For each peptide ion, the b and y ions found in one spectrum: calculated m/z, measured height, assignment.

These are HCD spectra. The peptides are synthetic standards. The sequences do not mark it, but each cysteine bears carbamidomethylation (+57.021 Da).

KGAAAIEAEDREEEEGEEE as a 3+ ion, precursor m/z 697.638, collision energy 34
972.427 (5) b18 2+
956.468 (3) b10
907.906 (18) b17 2+
843.384 (17) b16 2+
814.874 (13) b15 2+
750.352 (17) b14 2+
712.399 (3) b8
685.831 (9) b13 2+
641.362 (6) b7
621.310 (4) b12 2+
592.210 (2) y5
512.319 (15) b6
399.235 (24) b5
328.198 (14) b4
277.103 (17) y2
257.161 (11) b3
186.124 (10) b2
148.060 (100) y1

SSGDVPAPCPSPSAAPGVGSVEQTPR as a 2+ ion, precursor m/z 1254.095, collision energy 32
1964.949 (3) y20
1893.912 (23) y19
1796.860 (2) y18
1636.829 (51) y17
1539.776 (6) y16
1452.744 (44) y15
1381.605 (6) b15
1355.691 (2) y14
1268.659 (7) y13
1197.622 (27) y12
1126.585 (100) y11
1081.039 (6) y22 2+
1055.446 (6) b11
1031.505 (69) y21 2+
1029.532 (5) y10
982.978 (9) y20 2+
972.511 (4) y9
947.460 (80) y19 2+
898.933 (6) y18 2+
873.442 (26) y8
871.361 (9) b9
818.918 (29) y17 2+
816.421 (6) y7
729.389 (5) y6
726.876 (10) y15 2+
630.321 (12) y5
614.278 (10) b7
543.241 (5) b6
501.278 (11) y4
446.188 (13) b5
373.219 (8) y3
347.120 (25) b4
272.172 (17) y2
232.093 (2) b3
175.119 (5) y1
175.071 (4) b2

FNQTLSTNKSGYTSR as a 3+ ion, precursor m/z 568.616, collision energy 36
1314.665 (4) y12
1213.617 (10) y11
1100.533 (32) y10
1013.501 (17) y9
912.453 (23) y8
798.410 (24) y7
778.887 (4) y14 2+
765.365 (1) b14 2+
721.865 (5) y13 2+
691.341 (2) b6
671.325 (26) b12 2+
670.315 (100) y6
657.836 (18) y12 2+
607.312 (15) y11 2+
589.794 (2) b11 2+
583.283 (50) y5
550.770 (36) y10 2+
526.262 (10) y4
507.254 (10) y9 2+
491.225 (2) b4
456.730 (7) y8 2+
399.709 (7) y7 2+
390.177 (5) b3
363.199 (14) y3
262.151 (6) y2
262.119 (25) b2
175.119 (10) y1

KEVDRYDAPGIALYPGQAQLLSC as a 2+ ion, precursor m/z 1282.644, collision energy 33
1944.981 (3) b18
1873.944 (5) b17
1688.864 (2) b15
1658.857 (1) y16
1591.812 (100) b14
1587.820 (4) y15
1428.748 (41) b13
1315.664 (21) b12
1249.625 (1) y11
1244.627 (23) b11
1193.624 (1) b22 2+
1150.108 (5) b21 2+
1136.541 (16) y10
1131.543 (9) b10
1093.566 (12) b20 2+
1074.521 (4) b9
1037.024 (11) b19 2+
977.469 (40) b8
973.477 (77) y9
972.994 (6) b18 2+
937.476 (3) b17 2+
906.432 (78) b7
844.936 (2) b15 2+
819.403 (2) y7
796.409 (14) b14 2+
791.405 (4) b6
714.878 (14) b13 2+
658.336 (16) b12 2+
628.341 (7) b5
622.817 (5) b11 2+
620.307 (6) y5
492.249 (5) y4
472.240 (7) b4
379.165 (10) y3
266.081 (30) y2
258.145 (1) b2
179.048 (16) y1

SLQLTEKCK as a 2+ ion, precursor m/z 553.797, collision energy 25
960.482 (8) b8
906.471 (40) y7
800.451 (2) b7
778.413 (66) y6
672.356 (5) b6
665.329 (57) y5
564.281 (18) y4
543.314 (6) b5
510.281 (18) y8 2+
453.739 (100) y7 2+
442.266 (13) b4
435.238 (20) y3
389.710 (2) y6 2+
333.168 (1) y5 2+
329.182 (48) b3
307.143 (15) y2
201.123 (40) b2
147.113 (12) y1

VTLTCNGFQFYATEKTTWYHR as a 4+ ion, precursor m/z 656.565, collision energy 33
1292.638 (14) y10
1221.601 (16) y9
1156.538 (7) b19 2+
1120.553 (9) y8
1024.984 (12) y16 2+
991.511 (20) y7
967.963 (12) y15 2+
939.452 (7) y14 2+
893.419 (7) b8
865.918 (24) y13 2+
863.416 (45) y6
801.889 (63) y12 2+
762.368 (29) y5
746.350 (20) b7
728.354 (100) y11 2+
661.320 (22) y4
646.823 (71) y10 2+
611.304 (36) y9 2+
560.780 (7) y8 2+
496.259 (18) y7 2+
475.241 (21) y3
415.255 (8) b4
314.207 (5) b3
312.178 (12) y2
201.123 (44) b2
175.119 (32) y1

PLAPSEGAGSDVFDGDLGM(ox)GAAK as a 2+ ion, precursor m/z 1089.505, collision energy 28
1583.701 (44) y17
1455.642 (58) y15
1311.589 (35) y13
1196.562 (46) y12
1097.493 (52) y11
1081.516 (37) b12
950.425 (37) y10
835.398 (100) y9
792.354 (19) y17 2+
723.367 (21) b8
663.349 (80) y7
595.309 (34) b6
550.265 (24) y6
346.208 (23) y4
282.181 (31) b3
211.144 (25) b2

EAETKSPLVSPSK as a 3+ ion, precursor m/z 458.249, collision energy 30
814.467 (17) y8
727.435 (23) y7
646.304 (6) b6
630.382 (19) y6
622.348 (6) y12 2+
586.830 (2) y11 2+
522.308 (8) y10 2+
517.298 (88) y5
471.785 (6) y9 2+
418.230 (97) y4
372.182 (2) b7 2+
364.221 (9) y7 2+
331.198 (100) y3
259.153 (2) y5 2+
234.145 (23) y2
209.618 (9) y4 2+
201.087 (9) b2
166.102 (3) y3 2+
147.113 (17) y1

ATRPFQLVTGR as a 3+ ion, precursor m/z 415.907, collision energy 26
814.457 (36) b7
701.373 (60) b6
587.838 (16) y10 2+
573.314 (35) b5
545.341 (77) y5
537.314 (16) y9 2+
457.266 (5) b8 2+
432.257 (100) y4
407.732 (17) b7 2+
351.190 (45) b6 2+
333.188 (95) y3
329.193 (9) b3
287.161 (6) b5 2+
232.140 (10) y2
216.632 (7) y4 2+
175.119 (10) y1
173.092 (4) b2
167.098 (2) y3 2+